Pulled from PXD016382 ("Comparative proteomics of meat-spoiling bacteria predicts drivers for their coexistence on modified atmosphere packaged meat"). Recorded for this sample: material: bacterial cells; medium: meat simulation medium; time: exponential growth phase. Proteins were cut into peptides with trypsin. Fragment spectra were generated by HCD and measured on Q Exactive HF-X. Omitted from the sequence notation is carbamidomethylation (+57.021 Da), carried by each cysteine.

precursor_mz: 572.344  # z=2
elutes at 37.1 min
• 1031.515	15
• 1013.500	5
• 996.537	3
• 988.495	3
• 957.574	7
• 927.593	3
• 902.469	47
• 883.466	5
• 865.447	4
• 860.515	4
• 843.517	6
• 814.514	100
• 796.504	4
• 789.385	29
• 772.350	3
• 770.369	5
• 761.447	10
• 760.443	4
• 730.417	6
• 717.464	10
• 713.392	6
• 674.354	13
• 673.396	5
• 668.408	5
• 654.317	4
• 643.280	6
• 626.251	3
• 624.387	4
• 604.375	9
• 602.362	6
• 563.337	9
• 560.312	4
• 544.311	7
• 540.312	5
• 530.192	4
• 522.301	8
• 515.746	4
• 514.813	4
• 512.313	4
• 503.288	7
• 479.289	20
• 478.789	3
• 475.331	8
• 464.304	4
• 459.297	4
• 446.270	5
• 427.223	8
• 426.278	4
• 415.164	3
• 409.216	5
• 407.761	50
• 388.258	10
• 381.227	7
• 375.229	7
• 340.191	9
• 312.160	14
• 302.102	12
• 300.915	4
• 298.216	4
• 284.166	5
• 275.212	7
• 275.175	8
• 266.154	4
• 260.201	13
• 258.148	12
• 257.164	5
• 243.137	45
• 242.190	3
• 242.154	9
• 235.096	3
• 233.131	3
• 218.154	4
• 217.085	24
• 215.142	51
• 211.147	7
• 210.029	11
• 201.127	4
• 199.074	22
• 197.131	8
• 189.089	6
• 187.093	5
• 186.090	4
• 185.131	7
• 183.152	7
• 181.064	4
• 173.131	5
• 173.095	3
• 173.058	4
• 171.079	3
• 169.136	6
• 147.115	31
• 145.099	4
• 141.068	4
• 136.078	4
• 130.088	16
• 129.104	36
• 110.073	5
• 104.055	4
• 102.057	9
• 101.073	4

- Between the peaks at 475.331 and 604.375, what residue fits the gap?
  The gap is 129.044, which matches glutamate (E), residue mass 129.043.

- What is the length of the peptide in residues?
  Residues: 10.

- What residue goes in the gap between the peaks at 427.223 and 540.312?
  A residue mass of 113.084, that of leucine or isoleucine (L/I), matches the observed gap of 113.089.

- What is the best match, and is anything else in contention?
  ESIPLESIKK - 0.99

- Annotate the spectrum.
  147.115 → y1
275.212 → y2
475.331 → y4
604.375 → y5
717.464 → y6
814.514 → y7
407.761 → y7^2
927.593 → y8
464.304 → y8^2
217.085 → b2
427.223 → b4
540.312 → b5
129.104 → y1-H2O
130.088 → y1-NH3
796.504 → y7-H2O
199.074 → b2-H2O
312.160 → b3-H2O
409.216 → b4-H2O
522.301 → b5-H2O
102.057 → a1
189.089 → a2
512.313 → a5
563.337 → precursor-H2O^2
340.191 → int PLE
668.408 → int PLESIK

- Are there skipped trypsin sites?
  1, after K9.

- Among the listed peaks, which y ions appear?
  y1, y2, y4, y5, y6, y7 and y8.